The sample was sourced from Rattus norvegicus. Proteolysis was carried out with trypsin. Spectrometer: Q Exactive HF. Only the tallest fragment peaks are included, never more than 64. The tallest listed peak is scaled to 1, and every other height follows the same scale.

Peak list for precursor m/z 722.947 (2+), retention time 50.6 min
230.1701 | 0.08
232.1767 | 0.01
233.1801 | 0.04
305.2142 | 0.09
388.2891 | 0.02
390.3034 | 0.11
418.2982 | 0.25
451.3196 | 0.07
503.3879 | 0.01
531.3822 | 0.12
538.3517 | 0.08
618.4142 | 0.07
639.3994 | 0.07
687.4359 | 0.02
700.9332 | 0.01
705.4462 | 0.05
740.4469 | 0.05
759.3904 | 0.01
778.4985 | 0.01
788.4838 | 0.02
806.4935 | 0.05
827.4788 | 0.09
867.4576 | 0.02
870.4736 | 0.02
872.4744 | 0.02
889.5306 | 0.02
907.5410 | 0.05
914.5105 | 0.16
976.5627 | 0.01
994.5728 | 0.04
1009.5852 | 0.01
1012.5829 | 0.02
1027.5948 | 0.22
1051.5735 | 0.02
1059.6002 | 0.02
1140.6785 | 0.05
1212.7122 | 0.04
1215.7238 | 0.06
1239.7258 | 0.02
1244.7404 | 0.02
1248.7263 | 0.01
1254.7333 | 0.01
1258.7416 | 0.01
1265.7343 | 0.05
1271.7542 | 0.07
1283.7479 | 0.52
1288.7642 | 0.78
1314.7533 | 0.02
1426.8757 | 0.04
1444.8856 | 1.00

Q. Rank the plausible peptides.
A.
* [TMTpro]-ILSSTTSK[TMTpro]	0.99

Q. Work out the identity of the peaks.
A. whole tag 305.2142 | a1 390.3034 | b1 418.2982 | y1 451.3196 | a2 503.3879 | b2 531.3822 | y2 538.3517 | b3 618.4142 | y3 639.3994 | b4-H2O 687.4359 | b4 705.4462 | y4 740.4469 | a5 778.4985 | b5-H2O 788.4838 | b5 806.4935 | y5 827.4788 | b6-H2O 889.5306 | b6 907.5410 | y6 914.5105 | b7-H2O 976.5627 | b7 994.5728 | y7-H2O 1009.5852 | y7 1027.5948 | parent 1444.8856

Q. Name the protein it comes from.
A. Alpha-internexin (Ina, P23565), residues 431 to 438.

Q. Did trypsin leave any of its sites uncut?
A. None present.

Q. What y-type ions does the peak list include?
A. y1, y2, y3, y4, y5, y6 and y7.